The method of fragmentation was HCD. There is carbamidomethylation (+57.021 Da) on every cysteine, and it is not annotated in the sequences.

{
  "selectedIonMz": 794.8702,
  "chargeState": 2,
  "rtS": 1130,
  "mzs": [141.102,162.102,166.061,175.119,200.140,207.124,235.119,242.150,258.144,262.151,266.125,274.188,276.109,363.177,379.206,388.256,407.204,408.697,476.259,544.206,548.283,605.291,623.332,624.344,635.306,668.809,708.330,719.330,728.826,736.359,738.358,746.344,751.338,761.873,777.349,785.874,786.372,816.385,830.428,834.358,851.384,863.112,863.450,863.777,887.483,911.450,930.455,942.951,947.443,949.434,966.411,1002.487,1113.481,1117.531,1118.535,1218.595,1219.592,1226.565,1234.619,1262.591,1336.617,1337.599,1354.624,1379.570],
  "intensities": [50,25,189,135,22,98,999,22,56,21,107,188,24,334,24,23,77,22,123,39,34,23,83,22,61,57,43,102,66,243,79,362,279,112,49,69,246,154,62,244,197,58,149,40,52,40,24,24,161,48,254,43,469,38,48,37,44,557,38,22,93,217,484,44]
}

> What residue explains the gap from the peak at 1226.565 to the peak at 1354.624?
Between the peaks lies a gap of 128.059, matching glutamine (Q), for which the residue mass is 128.059.

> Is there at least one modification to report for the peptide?
None.

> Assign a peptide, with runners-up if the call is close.
PHQLFDDTSSAQSR, probability 99%

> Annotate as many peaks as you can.
y1	175.119
y2	262.151
y5	548.283
y6	635.306
y7	736.359
y8	851.384
y9	966.411
y10	1113.481
y11	1226.565
y12	1354.624
y13++	746.344
b2	235.119
b3	363.177
b4	476.259
b5	623.332
b6	738.358
y7-NH3	719.330
y8-NH3	834.358
y12-H2O	1336.617
y12-NH3	1337.599
y12-H2O++	668.809
a2	207.124
int. QL	242.150
int. HQ	266.125
int. HQL	379.206

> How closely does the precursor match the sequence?
With a calculated m/z of 794.8712, the error comes to -1.2 ppm.

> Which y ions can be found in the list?
y1, y2, y5, y6, y7, y8, y9, y10, y11, y12 and y13.

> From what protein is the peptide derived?
Protein YIF1B (YIF1B, Q5BJH7), residues 35 to 48.

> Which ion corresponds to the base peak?
The peak at m/z 235.119 is the ion b2, which here means the first 2 residues (PH), charge 1+.